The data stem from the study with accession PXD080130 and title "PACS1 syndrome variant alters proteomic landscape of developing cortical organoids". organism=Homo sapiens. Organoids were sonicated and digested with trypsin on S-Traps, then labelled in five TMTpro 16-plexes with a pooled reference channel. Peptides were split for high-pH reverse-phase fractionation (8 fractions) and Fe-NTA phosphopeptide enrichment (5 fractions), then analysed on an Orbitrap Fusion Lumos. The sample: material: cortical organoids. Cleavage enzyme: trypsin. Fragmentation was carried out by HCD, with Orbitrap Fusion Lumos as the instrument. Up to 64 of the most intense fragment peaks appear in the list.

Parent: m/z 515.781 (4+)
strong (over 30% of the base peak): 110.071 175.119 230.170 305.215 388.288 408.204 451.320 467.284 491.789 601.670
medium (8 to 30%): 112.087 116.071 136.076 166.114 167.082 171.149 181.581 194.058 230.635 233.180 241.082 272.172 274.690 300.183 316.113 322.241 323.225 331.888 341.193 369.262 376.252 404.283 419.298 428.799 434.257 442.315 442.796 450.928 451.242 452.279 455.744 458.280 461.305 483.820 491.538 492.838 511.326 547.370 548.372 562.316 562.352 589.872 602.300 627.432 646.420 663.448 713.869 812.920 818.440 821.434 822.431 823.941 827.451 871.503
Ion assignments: 175.119 y1, 166.114 y2 2+, 230.635 y3 2+, 408.204 y6 2+, 404.283 b1, 112.087 imm. R-NH3, 305.215 intact tag
Best candidate: [TMTpro]-VK[TMTpro]ELS[Phospho]PEEERR
Confidence in the match: fairly confident
Other contenders: nothing close
Modifications: a TMTpro tag on the N-terminus, a TMTpro tag on K2 and phosphorylation on S5; Calculated monoisotopic mass: 2059.0960 Da; Intensity explained: 21%; Bonds covered: 5 of 10; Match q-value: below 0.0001; Organism: Homo sapiens; Precursor neutral mass: 2059.095 Da